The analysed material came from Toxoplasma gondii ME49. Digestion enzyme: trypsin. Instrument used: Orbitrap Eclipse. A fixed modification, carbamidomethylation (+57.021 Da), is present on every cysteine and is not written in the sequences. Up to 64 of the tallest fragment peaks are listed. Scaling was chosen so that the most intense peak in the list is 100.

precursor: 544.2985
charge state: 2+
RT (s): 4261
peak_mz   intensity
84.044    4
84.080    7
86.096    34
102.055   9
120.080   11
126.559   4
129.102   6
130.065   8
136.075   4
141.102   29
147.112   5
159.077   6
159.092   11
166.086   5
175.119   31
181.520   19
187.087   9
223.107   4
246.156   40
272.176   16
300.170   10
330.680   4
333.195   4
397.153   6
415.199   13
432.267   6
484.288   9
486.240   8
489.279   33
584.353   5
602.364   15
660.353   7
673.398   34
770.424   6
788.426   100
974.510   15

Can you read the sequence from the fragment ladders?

The 2+ precursor ion, m/z 544.2985, has neutral mass 1086.582 Da.

y-ion series, C-terminus onward, starting at 19.018 (water plus a proton):
y1 175.119: +156.101 = R
y? 489.279: +314.160 = a gap that may be K + W (this step gives no order)
y? 602.364: +113.085 = L/I
y? 673.398: +71.034 = A
y? 788.426: +115.028 = D
y? 974.510: +186.084 = W
Last y -> MH+ (whole peptide): 113.08 = L/I

Beginning at a proton (1.007), read the b ions from the N-terminus:
b2 300.170: +299.163 = a gap that may be L/I + W (this step gives no order)
b3 415.199: +115.029 = D
b4 486.240: +71.041 = A

Together the steps give LWDAL[gap 314.160]R, with each open stretch written as its mass. Any L could be I.

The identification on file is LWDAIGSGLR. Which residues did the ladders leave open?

- GSGL: calculated 314.159, observed 314.160
Total: 1086.582 Da calculated, 1086.582 Da from the precursor.

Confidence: 0.99
Labelled peaks:
86.10 → Imm-L/I
159.09 → Imm-W
175.12 → y1
272.18 → a2
300.17 → b2
415.20 → b3
486.24 → b4
489.28 → y5
584.35 → y6-H2O
602.36 → y6
673.40 → y7
770.42 → y8-H2O
788.43 → y8
974.51 → y9